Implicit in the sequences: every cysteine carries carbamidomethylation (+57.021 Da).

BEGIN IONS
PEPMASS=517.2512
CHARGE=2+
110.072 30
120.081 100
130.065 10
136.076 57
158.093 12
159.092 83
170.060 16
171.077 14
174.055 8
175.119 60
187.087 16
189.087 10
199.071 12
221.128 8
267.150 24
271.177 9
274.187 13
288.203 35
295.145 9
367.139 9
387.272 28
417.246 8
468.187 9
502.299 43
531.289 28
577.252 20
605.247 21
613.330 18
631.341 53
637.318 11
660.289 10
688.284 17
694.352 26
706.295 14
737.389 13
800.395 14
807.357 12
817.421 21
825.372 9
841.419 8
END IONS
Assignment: ESWEDLVR (very high)
Mods: none
Formula: C45H68N12O16
Calculated mass: 1032.4876 Da
Matched intensity: 40%
Bonds covered: 6 of 7
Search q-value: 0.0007
Precursor neutral mass: 1032.488 Da
Order taken from the database: E1-S2
Annotated peaks:
mz,ion
175.119,y1
274.187,y2
387.272,y3
502.299,y4
631.341,y5
817.421,y6
158.093,y1-NH3
613.330,y5-H2O
800.395,y6-NH3
199.071,b2-H2O
189.087,a2
159.092,immonium W

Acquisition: Species in the dataset: Spodoptera frugiperda and Trichoplusia ni. Conditions of this sample: strain: Sf21; material: cells; extract: tryptic peptides, high pH reversed-phase prefractionated; method: MaxQuant Andromeda peak list, HCD FTMS. Proteins were subjected to digestion with trypsin. These are deconvoluted peaks, so an ion of higher charge, the precursor included, can appear at its 1+ m/z.